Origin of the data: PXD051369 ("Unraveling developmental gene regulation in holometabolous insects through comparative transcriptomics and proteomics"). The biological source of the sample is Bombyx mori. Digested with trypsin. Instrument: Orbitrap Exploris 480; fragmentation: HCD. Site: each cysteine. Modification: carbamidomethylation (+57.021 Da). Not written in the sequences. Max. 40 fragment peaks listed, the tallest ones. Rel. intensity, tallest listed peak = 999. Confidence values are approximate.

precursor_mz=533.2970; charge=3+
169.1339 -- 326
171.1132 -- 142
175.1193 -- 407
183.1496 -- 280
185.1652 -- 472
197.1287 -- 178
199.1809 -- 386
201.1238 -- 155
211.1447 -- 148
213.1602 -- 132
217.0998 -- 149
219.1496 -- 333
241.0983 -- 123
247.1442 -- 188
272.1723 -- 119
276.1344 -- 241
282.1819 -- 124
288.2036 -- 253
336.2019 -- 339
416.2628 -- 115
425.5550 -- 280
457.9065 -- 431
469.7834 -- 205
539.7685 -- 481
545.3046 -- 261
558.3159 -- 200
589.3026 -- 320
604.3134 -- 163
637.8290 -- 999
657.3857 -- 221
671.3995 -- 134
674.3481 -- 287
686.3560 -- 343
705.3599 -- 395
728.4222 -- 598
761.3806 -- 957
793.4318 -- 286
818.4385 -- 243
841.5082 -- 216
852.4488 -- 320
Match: LLPPVYEDGVSRPR
Confidence: 99%
Other candidates: none in contention
Chemical formula: C72H116N20O21 | Monoisotopic mass: 1596.8624 Da | Precursor mass error: +4.2 ppm | Explained intensity: 35% | Cleavages seen: 7 of 13 | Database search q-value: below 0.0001 | Precursor neutral mass: 1596.869 Da | Residues the ladder does not order: Y6-D8, G9-R12
Marked peaks: y(1) (175.1193); a(2) (199.1809); y(2) (272.1723); y(6)^2+ (336.2019); y(11)^3+ (425.5550); y(12)^3+ (457.9065); y(9)^2+ (539.7685); y(10)^2+ (589.3026); y(11)^2+ (637.8290); y(6) (671.3995); y(12)^2+ (686.3560)